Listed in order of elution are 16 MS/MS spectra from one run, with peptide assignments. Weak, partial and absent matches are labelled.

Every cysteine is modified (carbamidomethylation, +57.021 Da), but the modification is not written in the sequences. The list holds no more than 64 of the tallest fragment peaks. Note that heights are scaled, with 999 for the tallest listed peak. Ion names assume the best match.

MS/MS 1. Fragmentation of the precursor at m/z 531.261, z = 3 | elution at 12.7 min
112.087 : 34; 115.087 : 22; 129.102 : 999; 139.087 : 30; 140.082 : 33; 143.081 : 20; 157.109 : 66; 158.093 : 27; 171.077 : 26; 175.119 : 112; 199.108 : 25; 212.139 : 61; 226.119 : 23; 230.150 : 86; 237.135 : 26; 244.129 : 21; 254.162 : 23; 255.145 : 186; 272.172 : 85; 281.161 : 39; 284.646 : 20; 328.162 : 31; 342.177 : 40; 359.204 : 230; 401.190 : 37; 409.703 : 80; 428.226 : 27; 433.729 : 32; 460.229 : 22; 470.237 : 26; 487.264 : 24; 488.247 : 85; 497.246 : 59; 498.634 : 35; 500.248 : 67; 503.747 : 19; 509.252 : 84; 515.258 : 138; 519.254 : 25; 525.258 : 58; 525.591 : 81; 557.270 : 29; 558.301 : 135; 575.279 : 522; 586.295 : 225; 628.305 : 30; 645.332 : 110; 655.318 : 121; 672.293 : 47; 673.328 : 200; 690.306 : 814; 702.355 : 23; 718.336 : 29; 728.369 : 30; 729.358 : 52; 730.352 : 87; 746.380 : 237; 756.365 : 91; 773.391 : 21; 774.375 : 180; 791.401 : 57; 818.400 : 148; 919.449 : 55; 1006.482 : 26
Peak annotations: 112.09: Imm-R-17 | 157.11: y1-18 | 158.09: y1-17 | 175.12: y1 | 212.14: internal TK-18 | 230.15: internal TK | 237.14: b2-17 | 244.13: internal KD | 254.16: b2 | 255.15: y2-17 | 272.17: y2 | 284.65: b6-18^2+ | 328.16: b7-18^2+ | 342.18: y3-17 | 359.20: y3 | 401.19: y7-17^2+ | 409.70: y7^2+ | 428.23: b4 | 460.23: y8^2+ | 470.24: y4-18 | 487.26: a5 | 488.25: y4 | 497.25: b5-18 | 500.25: b10-18^2+ | 503.75: y9^2+ | 509.25: b10^2+ | 515.26: b5 | 525.26: parent-18^3+ | 525.59: parent-18^3+ isotope | 557.27: y5-18 | 558.30: a6 | 575.28: y5 | 586.30: b6 | 645.33: a7 | 655.32: b7-18 | 672.29: y6-18 | 673.33: b7 | 690.31: y6 | 718.34: y14^2+ | 746.38: a8 | 756.37: b8-18 | 774.38: b8 | 818.40: y7 | 919.45: y8 | 1006.48: y9
Rank 1: RPSSSASTKDSESPR
Confidence: near certain
Molecular formula: C62H106N22O27
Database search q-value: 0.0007
Order not shown by the fragments: none

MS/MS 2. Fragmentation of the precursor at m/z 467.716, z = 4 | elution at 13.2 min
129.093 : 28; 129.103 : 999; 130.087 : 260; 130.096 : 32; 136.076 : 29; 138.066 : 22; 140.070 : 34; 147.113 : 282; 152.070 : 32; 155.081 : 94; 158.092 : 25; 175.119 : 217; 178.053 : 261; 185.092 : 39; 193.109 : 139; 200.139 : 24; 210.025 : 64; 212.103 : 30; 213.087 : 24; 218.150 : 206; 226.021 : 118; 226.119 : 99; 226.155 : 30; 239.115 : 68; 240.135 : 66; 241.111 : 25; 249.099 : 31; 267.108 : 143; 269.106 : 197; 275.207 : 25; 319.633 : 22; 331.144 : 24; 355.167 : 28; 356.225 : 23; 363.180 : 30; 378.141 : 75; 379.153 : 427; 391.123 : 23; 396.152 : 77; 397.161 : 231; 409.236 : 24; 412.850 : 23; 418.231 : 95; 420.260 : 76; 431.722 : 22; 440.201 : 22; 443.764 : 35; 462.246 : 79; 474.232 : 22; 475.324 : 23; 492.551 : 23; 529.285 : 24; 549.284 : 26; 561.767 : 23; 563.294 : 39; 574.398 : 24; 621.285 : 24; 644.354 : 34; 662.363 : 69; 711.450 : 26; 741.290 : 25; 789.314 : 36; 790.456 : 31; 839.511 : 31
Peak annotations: none
Rank 1: no reliable match

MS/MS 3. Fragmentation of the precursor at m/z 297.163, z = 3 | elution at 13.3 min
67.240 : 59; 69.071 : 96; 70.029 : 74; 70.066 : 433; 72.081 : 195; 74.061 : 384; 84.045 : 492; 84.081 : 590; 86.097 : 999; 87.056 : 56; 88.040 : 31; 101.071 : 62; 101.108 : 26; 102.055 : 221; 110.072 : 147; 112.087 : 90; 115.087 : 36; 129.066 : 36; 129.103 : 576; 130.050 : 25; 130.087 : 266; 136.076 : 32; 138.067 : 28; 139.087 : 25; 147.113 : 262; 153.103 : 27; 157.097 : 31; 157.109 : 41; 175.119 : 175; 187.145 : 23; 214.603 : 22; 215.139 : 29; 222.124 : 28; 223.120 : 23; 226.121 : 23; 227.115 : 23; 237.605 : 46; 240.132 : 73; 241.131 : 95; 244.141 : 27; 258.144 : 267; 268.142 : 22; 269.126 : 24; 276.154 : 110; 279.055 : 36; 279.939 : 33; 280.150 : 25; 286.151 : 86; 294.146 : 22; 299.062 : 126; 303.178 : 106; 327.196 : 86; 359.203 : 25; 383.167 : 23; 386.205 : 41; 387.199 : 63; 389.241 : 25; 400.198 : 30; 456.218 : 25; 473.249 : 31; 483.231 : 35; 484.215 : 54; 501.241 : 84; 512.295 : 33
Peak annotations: 74.06: y1^2+ | 84.05: Imm-E-18 | 84.08: Imm-K-17 | 86.10: Imm-L/I | 87.06: Imm-N | 101.11: Imm-K | 102.06: Imm-E | 112.09: Imm-R-17 | 129.10: y1-18 | 130.09: y1-17 | 147.11: y1 | 241.13: b2-17 | 258.14: y2-18 | 276.15: y2 | 359.20: a3 | 386.21: y6-17^2+ | 387.20: b3 | 389.24: y3 | 400.20: internal REN | 473.25: a4 | 483.23: b4-18 | 484.22: b4-17 | 501.24: b4
Rank 1: TRENLEK
Confidence: likely
Competing matches: SRQELEK (long shot)
Another sequence also explains some of the peaks.

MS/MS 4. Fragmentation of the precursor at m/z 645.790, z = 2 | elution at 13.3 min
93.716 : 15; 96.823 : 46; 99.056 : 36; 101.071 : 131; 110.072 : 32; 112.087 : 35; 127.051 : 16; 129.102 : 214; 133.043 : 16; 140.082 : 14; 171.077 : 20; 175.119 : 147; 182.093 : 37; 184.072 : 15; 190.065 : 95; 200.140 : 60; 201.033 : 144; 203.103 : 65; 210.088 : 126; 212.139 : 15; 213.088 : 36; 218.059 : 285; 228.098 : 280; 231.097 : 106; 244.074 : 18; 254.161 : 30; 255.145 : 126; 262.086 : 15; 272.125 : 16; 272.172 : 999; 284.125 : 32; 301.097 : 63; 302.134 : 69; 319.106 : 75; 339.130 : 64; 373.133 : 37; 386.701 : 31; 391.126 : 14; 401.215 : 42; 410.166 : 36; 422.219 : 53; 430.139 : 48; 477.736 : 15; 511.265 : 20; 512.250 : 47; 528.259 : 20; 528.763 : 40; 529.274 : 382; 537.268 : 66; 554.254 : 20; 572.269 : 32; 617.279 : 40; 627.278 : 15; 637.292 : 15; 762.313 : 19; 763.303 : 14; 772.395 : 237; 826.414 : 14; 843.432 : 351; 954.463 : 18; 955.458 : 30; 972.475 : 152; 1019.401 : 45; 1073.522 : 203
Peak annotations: 101.07: Imm-Q | 112.09: Imm-R-17 | 133.04: Imm-C(cam) | 175.12: y1 | 190.07: a2 | 200.14: internal AK | 203.10: internal TE-28 | 213.09: internal TE-18 | 218.06: b2 | 231.10: internal TE | 244.07: internal CT-18 | 254.16: y2-18 | 255.15: y2-17 | 262.09: internal CT | 272.17: y2 | 284.13: internal TEA-18 | 301.10: b3-18 | 302.13: internal TEA | 319.11: b3 | 373.13: internal DQE | 386.70: y6^2+ | 391.13: internal CTE | 401.22: y3 | 422.22: y7^2+ | 430.14: b4-18 | 477.74: y8-18^2+ | 511.27: y4-18 | 512.25: y4-17 | 528.26: y9-18^2+ | 529.27: y4 | 537.27: y9^2+ | 617.28: y10^2+ | 627.28: y5-17 | 762.31: b7 | 772.40: y6 | 843.43: y7 | 954.46: y8-18 | 972.48: y8 | 1019.40: b9 | 1073.52: y9
Rank 1: GCTEAKDQEPR
Confidence: near certain
Molecular formula: C50H83N17O21S
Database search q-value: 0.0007
Order not shown by the fragments: K6-D7

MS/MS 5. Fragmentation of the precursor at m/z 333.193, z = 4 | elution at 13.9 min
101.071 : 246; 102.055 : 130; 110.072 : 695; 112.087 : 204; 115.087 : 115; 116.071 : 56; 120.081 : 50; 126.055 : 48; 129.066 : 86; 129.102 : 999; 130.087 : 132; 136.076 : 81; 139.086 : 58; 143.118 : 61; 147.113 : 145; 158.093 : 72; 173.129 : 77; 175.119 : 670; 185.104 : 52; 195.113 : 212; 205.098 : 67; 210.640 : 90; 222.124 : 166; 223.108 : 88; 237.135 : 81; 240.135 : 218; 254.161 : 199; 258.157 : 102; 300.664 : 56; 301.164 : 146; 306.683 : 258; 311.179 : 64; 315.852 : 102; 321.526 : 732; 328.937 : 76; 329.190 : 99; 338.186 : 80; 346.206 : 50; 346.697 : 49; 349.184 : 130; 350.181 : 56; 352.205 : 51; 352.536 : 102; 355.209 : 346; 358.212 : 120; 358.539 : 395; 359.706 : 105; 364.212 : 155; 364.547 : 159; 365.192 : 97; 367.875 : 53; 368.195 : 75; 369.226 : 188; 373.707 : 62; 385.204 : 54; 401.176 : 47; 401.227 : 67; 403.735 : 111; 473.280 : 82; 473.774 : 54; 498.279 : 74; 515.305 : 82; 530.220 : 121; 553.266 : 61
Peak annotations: 101.07: Imm-Q | 112.09: Imm-R-17 | 158.09: y1-17 | 175.12: y1 | 222.12: b2-18 | 223.11: b2-17 | 240.14: b2 | 258.16: y4^2+ | 306.68: y5^2+ | 311.18: b5^2+ | 321.53: y8^3+ | 328.94: parent-17^4+ | 329.19: parent-17^4+ isotope | 346.21: y6-18^2+ | 346.70: y6-17^2+ | 350.18: b3-18 | 355.21: y6^2+ | 359.71: b6^2+ | 364.21: y9^3+ | 364.55: y9^3+ isotope | 368.20: b3 | 401.23: y3-17 | 498.28: y4-17 | 515.31: y4
Rank 1: (pyro)-QKQPRPPPSRR
Confidence: near certain
Molecular formula: C57H96N22O15
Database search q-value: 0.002
Order not shown by the fragments: Q1-K2, P4-R5, P8-R10

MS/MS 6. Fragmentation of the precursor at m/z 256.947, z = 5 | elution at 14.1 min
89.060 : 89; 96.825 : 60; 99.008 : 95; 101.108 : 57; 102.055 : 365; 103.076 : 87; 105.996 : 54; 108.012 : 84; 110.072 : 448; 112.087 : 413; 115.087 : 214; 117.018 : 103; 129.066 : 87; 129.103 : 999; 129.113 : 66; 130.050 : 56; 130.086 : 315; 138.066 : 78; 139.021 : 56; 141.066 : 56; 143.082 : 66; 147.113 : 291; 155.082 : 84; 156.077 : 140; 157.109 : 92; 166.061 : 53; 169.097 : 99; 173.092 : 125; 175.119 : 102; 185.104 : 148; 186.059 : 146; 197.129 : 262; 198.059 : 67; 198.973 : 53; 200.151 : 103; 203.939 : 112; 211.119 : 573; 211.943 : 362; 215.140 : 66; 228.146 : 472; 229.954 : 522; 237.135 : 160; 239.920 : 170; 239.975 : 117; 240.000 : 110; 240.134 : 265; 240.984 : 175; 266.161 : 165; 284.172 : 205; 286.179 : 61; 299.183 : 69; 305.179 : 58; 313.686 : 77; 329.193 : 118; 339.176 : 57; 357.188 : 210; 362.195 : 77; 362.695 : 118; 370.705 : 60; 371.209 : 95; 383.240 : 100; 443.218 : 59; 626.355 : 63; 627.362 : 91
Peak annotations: 101.11: Imm-K | 102.06: Imm-E | 110.07: Imm-H | 112.09: Imm-R-17 | 129.10: y1-18 | 129.11: Imm-R | 130.09: y1-17 | 147.11: y1 | 200.15: a2 | 211.12: b2-17 | 228.15: b2 | 266.16: y2-18 | 284.17: y2 | 299.18: b3 | 313.69: y5^2+ | 339.18: internal RAE-18 | 357.19: internal RAE | 362.20: y6-17^2+ | 370.71: y6^2+ | 383.24: y3
Rank 1: ARAELNDKVHK
Confidence: near certain
Molecular formula: C54H93N19O17
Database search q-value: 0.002
Order not shown by the fragments: A1-R2, E4-L5, D7-K8

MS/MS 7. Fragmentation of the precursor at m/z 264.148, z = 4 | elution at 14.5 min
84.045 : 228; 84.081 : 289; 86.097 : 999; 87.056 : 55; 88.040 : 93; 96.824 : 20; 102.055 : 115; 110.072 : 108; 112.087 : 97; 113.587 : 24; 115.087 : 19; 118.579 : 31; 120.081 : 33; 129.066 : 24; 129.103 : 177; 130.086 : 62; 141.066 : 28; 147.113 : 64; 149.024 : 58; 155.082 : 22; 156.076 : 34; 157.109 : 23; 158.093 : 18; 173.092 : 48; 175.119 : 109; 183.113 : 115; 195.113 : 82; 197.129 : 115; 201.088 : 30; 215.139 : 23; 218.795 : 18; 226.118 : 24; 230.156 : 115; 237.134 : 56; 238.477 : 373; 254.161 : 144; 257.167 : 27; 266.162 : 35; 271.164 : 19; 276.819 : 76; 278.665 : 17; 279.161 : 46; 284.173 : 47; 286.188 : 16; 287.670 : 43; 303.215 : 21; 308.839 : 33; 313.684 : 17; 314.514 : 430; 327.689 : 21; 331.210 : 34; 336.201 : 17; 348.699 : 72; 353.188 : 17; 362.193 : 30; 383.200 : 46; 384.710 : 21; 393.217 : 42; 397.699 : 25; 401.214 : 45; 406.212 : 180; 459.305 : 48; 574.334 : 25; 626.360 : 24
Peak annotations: 84.05: Imm-E-18 | 84.08: Imm-K-17 | 86.10: Imm-L/I | 87.06: Imm-N | 88.04: Imm-D | 102.06: Imm-E | 110.07: Imm-H | 129.10: y1-18 | 130.09: y1-17 | 147.11: y1 | 173.09: a2 | 201.09: b2 | 266.16: y2-18 | 284.17: y2 | 313.68: y5^2+ | 362.19: y6-17^2+ | 626.36: y5
Rank 1: AELNDKVHK
Confidence: very likely
Molecular formula: C45H76N14O15
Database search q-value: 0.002
Order not shown by the fragments: A1-E2, L3-N4, D5-V7

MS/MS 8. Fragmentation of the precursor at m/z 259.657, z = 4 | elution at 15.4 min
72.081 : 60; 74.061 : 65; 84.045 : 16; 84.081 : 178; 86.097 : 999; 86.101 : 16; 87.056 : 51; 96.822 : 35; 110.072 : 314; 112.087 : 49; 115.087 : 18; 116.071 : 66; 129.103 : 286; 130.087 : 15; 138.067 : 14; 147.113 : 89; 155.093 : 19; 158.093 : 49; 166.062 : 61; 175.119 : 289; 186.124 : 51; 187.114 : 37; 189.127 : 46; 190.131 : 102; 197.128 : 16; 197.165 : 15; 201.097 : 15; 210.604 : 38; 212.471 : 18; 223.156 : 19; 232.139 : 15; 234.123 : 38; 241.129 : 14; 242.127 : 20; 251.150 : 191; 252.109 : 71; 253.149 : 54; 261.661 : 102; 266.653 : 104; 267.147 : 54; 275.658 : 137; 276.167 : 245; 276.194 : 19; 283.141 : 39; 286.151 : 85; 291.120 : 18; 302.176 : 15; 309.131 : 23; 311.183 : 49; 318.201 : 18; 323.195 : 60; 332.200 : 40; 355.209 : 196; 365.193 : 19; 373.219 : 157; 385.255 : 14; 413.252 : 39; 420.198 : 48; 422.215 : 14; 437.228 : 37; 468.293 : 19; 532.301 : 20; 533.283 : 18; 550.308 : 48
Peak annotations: 74.06: Imm-T | 84.08: Imm-K-17 | 86.10: Imm-L/I | 87.06: Imm-N | 110.07: Imm-H | 112.09: Imm-R-17 | 158.09: y1-17 | 175.12: y1 | 186.12: internal GK | 187.11: y3^2+ | 223.16: a2 | 251.15: b2 | 252.11: internal HN | 266.65: b5-18^2+ | 267.15: b5-17^2+ | 275.66: b5^2+ | 276.17: y2 | 309.13: internal HNG | 323.20: b6-18^2+ | 332.20: b6^2+ | 355.21: y3-18 | 365.19: b3 | 373.22: y3 | 413.25: internal NGKL | 422.22: b4 | 437.23: internal HNGK | 468.29: y4-18 | 532.30: b5-18 | 533.28: b5-17 | 550.31: b5
Rank 1: LHNGKLPTR
Confidence: near certain
Molecular formula: C45H78N16O12
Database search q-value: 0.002
Order not shown by the fragments: L1-H2

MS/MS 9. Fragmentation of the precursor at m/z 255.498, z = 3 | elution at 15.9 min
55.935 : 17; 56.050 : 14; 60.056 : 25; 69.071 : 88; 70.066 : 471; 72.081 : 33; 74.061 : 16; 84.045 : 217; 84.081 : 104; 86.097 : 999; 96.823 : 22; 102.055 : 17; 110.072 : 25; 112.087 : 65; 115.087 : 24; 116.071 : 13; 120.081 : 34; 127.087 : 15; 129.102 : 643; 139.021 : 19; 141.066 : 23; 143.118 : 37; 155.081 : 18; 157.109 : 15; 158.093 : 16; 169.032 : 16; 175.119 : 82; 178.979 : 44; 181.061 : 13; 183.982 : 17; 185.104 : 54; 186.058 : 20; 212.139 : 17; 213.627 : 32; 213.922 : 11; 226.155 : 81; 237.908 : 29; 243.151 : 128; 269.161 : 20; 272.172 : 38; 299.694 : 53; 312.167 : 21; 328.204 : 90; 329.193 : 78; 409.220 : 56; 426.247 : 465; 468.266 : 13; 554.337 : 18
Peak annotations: 70.07: Imm-P | 84.08: Imm-K-17 | 86.10: Imm-L/I | 112.09: Imm-R-17 | 127.09: internal PG-28 | 155.08: internal PG | 157.11: y1-18 | 158.09: y1-17 | 175.12: y1 | 213.63: y4^2+ | 226.16: internal PK | 269.16: y5-17^2+ | 272.17: y2 | 312.17: y3-17 | 329.19: y3 | 409.22: y4-17 | 426.25: y4 | 554.34: y5
Rank 1: IPKPGPR
Confidence: near certain
Molecular formula: C35H61N11O8
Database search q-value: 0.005
Order not shown by the fragments: I1-P2

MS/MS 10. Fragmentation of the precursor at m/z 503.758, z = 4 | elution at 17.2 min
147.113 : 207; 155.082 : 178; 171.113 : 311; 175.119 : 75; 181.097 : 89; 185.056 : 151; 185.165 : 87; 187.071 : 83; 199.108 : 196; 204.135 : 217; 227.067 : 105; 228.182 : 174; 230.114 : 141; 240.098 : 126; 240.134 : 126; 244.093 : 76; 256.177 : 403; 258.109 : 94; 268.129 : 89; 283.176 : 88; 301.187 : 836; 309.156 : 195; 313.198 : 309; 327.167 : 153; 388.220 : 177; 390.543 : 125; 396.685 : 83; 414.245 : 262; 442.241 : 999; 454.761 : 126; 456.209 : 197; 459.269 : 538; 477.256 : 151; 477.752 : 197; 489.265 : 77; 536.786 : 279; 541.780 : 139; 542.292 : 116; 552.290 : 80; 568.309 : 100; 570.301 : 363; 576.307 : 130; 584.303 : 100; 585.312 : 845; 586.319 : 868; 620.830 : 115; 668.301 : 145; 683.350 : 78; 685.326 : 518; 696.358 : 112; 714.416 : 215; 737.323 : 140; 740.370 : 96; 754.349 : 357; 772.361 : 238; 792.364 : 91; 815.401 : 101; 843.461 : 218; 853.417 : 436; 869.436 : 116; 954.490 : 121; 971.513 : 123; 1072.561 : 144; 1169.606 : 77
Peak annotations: 147.11: y1 | 155.08: internal PG | 171.11: internal PT-28 | 181.10: internal PT-18 | 187.07: internal GE | 199.11: internal PT | 204.14: y2 | 228.18: a2 | 230.11: internal TQ | 240.10: internal EQ-18 | 244.09: internal QD | 256.18: b2 | 258.11: internal EQ | 283.18: y3-18 | 301.19: y3 | 309.16: internal PTQ-18 | 313.20: b3 | 327.17: internal PTQ | 388.22: y4 | 390.54: y11^3+ | 414.25: a4 | 442.24: b4 | 456.21: internal PTQE | 477.26: y9-18^2+ | 477.75: y9-17^2+ | 489.27: y5 | 536.79: y10^2+ | 552.29: b5-18 | 568.31: y6-18 | 570.30: b5 | 576.31: y11-18^2+ | 584.30: internal PTQEK | 585.31: y11^2+ | 586.32: y6 | 620.83: y12^2+ | 668.30: b6-17 | 685.33: b6 | 714.42: y7 | 754.35: b7-18 | 772.36: b7 | 843.46: y8 | 954.49: y9-17 | 971.51: y9 | 1072.56: y10 | 1169.61: y11
Rank 1: RVGEQDSAPTQEKPTSPGK
Confidence: near certain
Molecular formula: C83H138N26O32
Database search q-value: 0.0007
Order not shown by the fragments: R1-V2

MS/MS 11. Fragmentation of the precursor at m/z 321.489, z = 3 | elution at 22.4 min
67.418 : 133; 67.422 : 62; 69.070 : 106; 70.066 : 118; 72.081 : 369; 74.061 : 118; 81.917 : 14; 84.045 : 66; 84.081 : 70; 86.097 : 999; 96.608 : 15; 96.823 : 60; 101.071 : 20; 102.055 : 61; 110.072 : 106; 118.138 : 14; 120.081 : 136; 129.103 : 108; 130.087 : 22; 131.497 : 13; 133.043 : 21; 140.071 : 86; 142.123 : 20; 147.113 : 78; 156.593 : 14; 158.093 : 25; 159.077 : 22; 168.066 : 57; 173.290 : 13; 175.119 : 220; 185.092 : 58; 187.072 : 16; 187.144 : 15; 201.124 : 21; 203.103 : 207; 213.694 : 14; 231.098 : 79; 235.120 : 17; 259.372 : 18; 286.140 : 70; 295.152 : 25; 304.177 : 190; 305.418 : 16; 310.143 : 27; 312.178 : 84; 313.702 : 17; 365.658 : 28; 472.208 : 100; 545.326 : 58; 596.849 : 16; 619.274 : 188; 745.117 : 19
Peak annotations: 74.06: Imm-T | 84.05: Imm-E-18 | 86.10: Imm-L/I | 102.06: Imm-E | 110.07: Imm-H | 120.08: Imm-F | 133.04: Imm-C(cam) | 156.59: y2^2+ | 158.09: y1-17 | 175.12: y1 | 187.14: a2 | 203.10: internal TE-28 | 231.10: internal TE | 295.15: y2-17 | 310.14: y4^2+ | 312.18: y2 | 365.66: y5-18^2+ | 472.21: y3 | 619.27: y4
Rank 1: ITEFCHR
Confidence: toss-up

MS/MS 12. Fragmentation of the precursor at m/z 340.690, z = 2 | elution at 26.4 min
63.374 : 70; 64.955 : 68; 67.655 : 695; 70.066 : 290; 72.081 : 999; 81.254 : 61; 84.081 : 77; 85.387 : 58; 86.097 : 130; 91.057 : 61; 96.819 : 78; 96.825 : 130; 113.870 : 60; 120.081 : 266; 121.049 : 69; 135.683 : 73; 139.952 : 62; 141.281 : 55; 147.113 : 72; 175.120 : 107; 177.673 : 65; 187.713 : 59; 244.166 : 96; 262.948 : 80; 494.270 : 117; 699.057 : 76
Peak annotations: none
Rank 1: no peptide assigned

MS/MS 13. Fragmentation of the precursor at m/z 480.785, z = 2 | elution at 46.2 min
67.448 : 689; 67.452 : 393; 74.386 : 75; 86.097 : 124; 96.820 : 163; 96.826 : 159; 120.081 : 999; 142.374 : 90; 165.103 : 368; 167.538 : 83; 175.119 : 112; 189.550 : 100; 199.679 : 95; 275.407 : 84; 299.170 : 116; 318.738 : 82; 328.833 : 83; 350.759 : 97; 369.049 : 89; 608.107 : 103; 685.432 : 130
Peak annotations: none
Rank 1: not identified

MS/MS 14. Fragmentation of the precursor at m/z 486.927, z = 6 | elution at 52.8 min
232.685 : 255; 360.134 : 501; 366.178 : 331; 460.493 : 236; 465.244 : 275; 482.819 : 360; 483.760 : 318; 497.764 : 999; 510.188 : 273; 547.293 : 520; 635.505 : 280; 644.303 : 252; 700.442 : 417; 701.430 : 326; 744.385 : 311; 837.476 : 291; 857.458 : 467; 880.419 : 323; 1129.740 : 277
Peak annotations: 360.13: internal CAQ | 366.18: internal DLH | 497.76: b8^2+ | 547.29: b9^2+ | 700.44: y6 | 744.39: b6 | 857.46: b7
Rank 1: KLQCVDLHVISNDVCAQVHPQKVTK
Confidence: toss-up

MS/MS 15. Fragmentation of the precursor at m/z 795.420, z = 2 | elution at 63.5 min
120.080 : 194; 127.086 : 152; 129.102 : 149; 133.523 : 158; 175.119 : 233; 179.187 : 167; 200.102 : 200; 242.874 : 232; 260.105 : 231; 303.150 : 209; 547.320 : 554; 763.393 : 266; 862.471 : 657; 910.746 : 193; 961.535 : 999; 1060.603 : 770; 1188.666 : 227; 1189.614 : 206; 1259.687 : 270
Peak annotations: 175.12: y1 | 200.10: internal AQ | 260.11: b3 | 547.32: y5 | 763.39: y7 | 862.47: y8 | 961.54: y9 | 1060.60: y10 | 1188.67: y11 | 1259.69: y12
Rank 1: AMGAAQVVVTDLSATR
Confidence: near certain
Molecular formula: C66H116N20O23S
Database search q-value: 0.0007
Order not shown by the fragments: A1-G3, T10-D11, L12-T15

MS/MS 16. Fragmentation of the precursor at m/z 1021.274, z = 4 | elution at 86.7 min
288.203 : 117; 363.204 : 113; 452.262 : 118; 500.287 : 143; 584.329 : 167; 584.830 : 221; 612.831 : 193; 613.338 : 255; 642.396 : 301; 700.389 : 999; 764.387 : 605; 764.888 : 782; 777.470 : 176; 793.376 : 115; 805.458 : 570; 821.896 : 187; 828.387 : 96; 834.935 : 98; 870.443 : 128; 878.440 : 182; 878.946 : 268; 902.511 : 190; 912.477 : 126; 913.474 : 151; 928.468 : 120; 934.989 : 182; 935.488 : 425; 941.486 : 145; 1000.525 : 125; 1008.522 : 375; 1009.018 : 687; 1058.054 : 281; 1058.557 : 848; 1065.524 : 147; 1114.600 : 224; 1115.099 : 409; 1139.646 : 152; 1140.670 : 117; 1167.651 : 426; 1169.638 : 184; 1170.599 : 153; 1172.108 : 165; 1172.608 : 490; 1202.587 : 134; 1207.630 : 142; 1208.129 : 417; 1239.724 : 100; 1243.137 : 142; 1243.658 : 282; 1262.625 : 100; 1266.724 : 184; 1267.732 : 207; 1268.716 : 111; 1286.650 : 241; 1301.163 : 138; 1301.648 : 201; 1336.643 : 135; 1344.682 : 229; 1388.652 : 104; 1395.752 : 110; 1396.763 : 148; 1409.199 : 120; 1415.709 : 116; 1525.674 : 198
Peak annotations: 288.20: y2 | 363.20: internal PPPA | 500.29: b9^2+ | 584.33: b11^2+ | 584.83: b11^2+ isotope | 612.83: y11^2+ | 613.34: y11^2+ isotope | 642.40: b6 | 700.39: y6 | 764.39: y14^2+ | 764.89: y14^2+ isotope | 805.46: b7 | 821.90: y15^2+ | 834.94: b16^2+ | 870.44: b17^2+ | 878.44: y16^2+ | 878.95: y16^2+ isotope | 902.51: b8 | 912.48: y8 | 934.99: y17^2+ | 1008.52: y18^2+ | 1009.02: y18^2+ isotope | 1058.05: y19^2+ | 1114.60: y20^2+ | 1115.10: y20^2+ isotope | 1167.65: b11 | 1172.11: y21^2+ | 1207.63: y22^2+ | 1243.14: y23^2+ | 1266.72: b12 | 1267.73: b12 isotope | 1395.75: b13 | 1396.76: b13 isotope
Rank 1: LLASTRYPPPAVESDAADIVFLIDSSEGVRPDGFAHIR
Confidence: very likely
Molecular formula: C183H285N49O57
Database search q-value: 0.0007
Order not shown by the fragments: L1-R6, P10-A11, S14-D15, S25-E27, G28-R30, P31-D32, G33-H36, I37-R38

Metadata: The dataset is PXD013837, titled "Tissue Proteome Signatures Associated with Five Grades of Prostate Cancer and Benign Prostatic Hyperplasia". Taxonomy: Homo sapiens. Label-free proteomics profiled prostate tissues from prostate cancer patients across five Gleason-based grades relative to benign prostatic hyperplasia to find proteins that separate low and high grade disease. This deposit contains only the five benign prostatic hyperplasia tissues. Sample conditions: material: prostate tissue; clinical group: benign prostatic hyperplasia. The digesting enzyme was trypsin. Tandem mass spectra were obtained on Q Exactive by means of HCD fragmentation.